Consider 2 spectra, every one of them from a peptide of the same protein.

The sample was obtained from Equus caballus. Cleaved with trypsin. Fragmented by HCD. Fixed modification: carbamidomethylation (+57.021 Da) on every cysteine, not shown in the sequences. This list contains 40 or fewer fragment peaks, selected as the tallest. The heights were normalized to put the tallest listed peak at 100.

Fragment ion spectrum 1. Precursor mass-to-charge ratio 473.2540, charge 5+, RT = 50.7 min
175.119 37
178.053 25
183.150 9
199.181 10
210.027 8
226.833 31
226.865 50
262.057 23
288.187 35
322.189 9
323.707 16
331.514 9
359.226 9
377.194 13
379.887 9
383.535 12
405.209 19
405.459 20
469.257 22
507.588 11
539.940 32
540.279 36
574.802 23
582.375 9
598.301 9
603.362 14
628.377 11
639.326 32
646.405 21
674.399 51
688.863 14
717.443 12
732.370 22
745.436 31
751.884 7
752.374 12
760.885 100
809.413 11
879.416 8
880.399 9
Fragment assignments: 175.119 -> y1 +R, 322.189 -> y2 +F, 469.257 -> y3 +F, 598.301 -> y4 +E, 879.416 -> y7 +GSH, 574.802 -> y9²⁺ +LR, 383.535 -> y9³⁺, 639.326 -> y10²⁺ +E, 688.863 -> y11²⁺ +V, 732.370 -> y12²⁺ +S, 760.885 -> y13²⁺ +G, 507.588 -> y13³⁺, 809.413 -> y14²⁺ +P, 539.940 -> y14³⁺, 377.194 -> b3 +YGR, 603.362 -> b5 +LL, 674.399 -> b6 +A, 745.436 -> b7 +A, 751.884 -> y13-H2O²⁺, 752.374 -> y13-NH3²⁺, 646.405 -> a6, 717.443 -> a7, 540.279 -> y14³⁺ iso1
Candidate sequences:
#1 YGRLLAAPGSVELRGSHEFFR: 99%

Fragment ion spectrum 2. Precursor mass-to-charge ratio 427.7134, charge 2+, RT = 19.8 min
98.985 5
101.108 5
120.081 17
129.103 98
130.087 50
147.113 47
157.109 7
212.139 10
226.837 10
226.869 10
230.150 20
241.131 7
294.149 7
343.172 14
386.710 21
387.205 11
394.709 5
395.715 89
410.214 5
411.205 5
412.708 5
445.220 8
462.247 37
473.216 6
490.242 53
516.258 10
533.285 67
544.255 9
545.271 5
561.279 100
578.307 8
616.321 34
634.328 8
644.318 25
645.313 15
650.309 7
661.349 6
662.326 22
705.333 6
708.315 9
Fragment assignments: 147.113 -> y1 +K, 294.149 -> y2 +M(ox), 343.172 -> b3 +REG, 490.242 -> b4 +F, 561.279 -> b5 +A, 708.315 -> b6 +M(ox), 129.103 -> y1-H2O, 130.087 -> y1-NH3, 230.150 -> y2-CH4SO, 473.216 -> b4-NH3, 544.255 -> b5-NH3, 644.318 -> b6-CH4SO, 462.247 -> a4, 533.285 -> a5, 395.715 -> parent-CH4SO²⁺, 101.108 -> imm K, 120.081 -> imm F
Candidate sequences:
#1 REGFAM(ox)K: 95%

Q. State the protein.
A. Alpha-2-macroglobulin (A2M, F6RI47).

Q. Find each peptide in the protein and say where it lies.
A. REGFAMK (313-319), YGRLLAAPGSVELRGSHEFFR (702-722).

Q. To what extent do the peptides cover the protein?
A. Coverage by residue: 28 of 1476 (2%).